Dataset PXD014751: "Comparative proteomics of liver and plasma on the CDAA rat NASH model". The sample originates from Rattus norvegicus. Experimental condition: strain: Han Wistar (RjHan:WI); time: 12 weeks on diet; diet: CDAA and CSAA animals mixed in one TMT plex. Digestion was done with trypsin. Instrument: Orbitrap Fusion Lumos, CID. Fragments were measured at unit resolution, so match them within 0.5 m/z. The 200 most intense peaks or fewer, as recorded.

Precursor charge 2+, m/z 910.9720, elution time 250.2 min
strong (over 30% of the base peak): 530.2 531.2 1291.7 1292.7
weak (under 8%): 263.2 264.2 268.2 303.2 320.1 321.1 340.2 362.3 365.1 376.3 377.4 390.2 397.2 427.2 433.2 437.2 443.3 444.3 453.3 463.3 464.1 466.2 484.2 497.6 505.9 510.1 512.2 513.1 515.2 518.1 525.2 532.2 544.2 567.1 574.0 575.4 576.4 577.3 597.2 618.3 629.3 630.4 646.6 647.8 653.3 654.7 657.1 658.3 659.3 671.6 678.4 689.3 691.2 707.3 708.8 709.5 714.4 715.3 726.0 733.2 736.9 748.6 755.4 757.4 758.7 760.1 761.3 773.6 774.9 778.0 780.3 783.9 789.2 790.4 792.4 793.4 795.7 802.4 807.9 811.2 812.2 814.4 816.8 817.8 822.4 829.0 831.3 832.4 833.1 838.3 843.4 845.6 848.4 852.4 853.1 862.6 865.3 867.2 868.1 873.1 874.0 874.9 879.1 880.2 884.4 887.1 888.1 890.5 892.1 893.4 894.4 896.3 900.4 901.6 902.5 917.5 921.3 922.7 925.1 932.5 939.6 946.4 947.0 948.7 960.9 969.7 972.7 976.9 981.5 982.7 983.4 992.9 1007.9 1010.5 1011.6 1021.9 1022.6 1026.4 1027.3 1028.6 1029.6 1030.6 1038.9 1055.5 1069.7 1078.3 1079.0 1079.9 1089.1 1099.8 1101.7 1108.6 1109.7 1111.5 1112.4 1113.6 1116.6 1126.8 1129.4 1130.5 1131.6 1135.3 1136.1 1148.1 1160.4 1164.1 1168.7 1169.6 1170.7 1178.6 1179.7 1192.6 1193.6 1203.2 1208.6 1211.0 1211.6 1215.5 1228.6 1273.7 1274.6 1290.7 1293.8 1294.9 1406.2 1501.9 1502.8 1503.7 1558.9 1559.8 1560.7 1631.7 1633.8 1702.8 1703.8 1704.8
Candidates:
* [+229.1629]-DIQQWEYVPLGPF (99%)
Formula: C85[13C]4H126N17[15N]O23; Monoisotopic mass: 1819.9348 Da; Matched intensity: 36%; Cleavages seen: 5 of 12; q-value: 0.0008; Protein: Fumarylacetoacetase (Fah, P25093); Protein positions: 238-250; Residues the ladder does not order: D1-E6, P9-L10, P12-F13
Identified fragments:
263.2  y2
320.1  y3
530.2  y5
629.3  y6
630.4  y6 isotope
1029.6  b6
1030.6  b6 isotope
1192.6  b7
1193.6  b7 isotope
1291.7  b8